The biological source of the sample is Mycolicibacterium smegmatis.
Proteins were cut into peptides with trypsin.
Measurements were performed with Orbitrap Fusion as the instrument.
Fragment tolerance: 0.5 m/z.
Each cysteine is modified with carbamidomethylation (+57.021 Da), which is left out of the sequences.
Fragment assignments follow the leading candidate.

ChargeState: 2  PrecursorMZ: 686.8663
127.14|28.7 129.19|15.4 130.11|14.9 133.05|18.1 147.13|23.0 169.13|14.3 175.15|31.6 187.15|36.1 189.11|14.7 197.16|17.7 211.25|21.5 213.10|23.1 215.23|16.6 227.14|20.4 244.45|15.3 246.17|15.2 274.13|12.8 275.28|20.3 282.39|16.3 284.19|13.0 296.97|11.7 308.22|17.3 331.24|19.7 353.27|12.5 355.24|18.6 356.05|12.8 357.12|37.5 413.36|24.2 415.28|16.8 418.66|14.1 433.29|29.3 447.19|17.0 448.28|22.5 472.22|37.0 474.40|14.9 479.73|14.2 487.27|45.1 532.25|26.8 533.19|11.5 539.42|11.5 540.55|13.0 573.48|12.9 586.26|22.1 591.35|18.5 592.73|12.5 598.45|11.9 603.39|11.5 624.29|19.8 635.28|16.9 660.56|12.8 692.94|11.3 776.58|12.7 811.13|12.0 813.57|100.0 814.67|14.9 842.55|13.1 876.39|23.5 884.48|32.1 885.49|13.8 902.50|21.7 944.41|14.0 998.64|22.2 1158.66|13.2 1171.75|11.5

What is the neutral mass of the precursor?
1371.718 Da; that is (m/z − 1.00728) times 2.

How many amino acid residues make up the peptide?
Residue count: 13.

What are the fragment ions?
813.57  y8
357.12  b3-H2O
472.22  b4-NH3
187.15  a2
884.48  y9
433.29  y4
532.25  y5 or a5
147.13  y1
998.64  y10
197.16  b2-H2O
415.28  y4-H2O
215.23  b2
129.19  y1-H2O
814.67  y8 13C
885.49  y9 13C
1158.66  y11
603.39  y6

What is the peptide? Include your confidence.
ITCNAPLAVQASK (99%)

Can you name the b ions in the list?
b2.